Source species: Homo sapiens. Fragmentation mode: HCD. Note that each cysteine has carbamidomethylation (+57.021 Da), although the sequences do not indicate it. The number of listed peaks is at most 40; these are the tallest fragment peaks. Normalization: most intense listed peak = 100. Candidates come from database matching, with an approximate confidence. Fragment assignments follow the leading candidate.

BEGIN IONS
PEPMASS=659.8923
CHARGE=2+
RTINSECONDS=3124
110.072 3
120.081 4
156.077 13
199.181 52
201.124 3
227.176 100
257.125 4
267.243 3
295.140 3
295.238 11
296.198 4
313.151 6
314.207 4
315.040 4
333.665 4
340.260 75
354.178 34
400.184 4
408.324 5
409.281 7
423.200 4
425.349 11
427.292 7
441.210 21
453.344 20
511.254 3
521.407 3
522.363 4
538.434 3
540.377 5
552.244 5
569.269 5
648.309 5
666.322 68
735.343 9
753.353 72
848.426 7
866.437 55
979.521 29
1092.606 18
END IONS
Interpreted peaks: imm(H) = 110.072, y1 = 156.077, a2 = 199.181, internal LS = 201.124, b2 = 227.176, y2 = 257.125, internal SPQ-H2O = 295.140, internal LLS-H2O = 296.198, internal SPQ = 313.151, internal LLS = 314.207, y6++ = 333.665, b3 = 340.260, y3 = 354.178, internal SPQS = 400.184, y4-H2O = 423.200, a4 = 425.349, internal LLLS = 427.292, y4 = 441.210, b4 = 453.344, internal PQSPT = 511.254, y5-NH3 = 552.244, y5 = 569.269, y6-H2O = 648.309, y6 = 666.322, y7-H2O = 735.343, y7 = 753.353, y8-H2O = 848.426, y8 = 866.437, y9 = 979.521, y10 = 1092.606
Sequence: LLLLLSPQSPTH - confident
Precursor error: +3.3 ppm | Intensity explained: 93% | Bond coverage: 10 of 11 | Organism: Homo sapiens | Neutral mass: 1317.770 Da | Order not fixed by the main ion series: none